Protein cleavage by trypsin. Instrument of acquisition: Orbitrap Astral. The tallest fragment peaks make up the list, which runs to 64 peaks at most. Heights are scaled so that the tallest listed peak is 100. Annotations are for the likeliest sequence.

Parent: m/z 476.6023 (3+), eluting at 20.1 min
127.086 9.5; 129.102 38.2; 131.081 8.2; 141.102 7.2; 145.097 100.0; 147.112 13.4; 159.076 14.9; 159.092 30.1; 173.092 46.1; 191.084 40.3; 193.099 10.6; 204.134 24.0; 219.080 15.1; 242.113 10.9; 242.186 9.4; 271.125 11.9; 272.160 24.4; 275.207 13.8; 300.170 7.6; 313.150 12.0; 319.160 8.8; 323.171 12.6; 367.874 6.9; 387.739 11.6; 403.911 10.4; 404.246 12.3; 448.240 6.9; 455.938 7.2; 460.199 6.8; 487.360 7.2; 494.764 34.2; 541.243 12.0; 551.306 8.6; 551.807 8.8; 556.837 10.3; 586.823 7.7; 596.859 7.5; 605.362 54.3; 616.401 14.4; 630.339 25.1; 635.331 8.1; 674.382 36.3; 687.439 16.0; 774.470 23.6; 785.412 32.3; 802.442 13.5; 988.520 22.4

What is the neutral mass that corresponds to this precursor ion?
1426.785 Da, where the mass equals 3 times (m/z − 1.00728).

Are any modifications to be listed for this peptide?
Yes. What should be reported: oxidation on M1.

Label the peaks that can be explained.
y1 = 147.112; y2 = 275.207; y4 = 487.360; y5 = 616.401; y6 = 687.439; y7 = 774.470; y7(2+) = 387.739; y10(2+) = 556.837; y11(2+) = 605.362; y11(3+) = 403.911; b2 = 219.080; b5 = 541.243; y1-18 = 129.102; a2 = 191.084; internal ISA = 272.160; internal PPQ = 323.171; y11(3+)+i = 404.246

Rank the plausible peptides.
M(+15.99)APPQISAEVLKK - 99%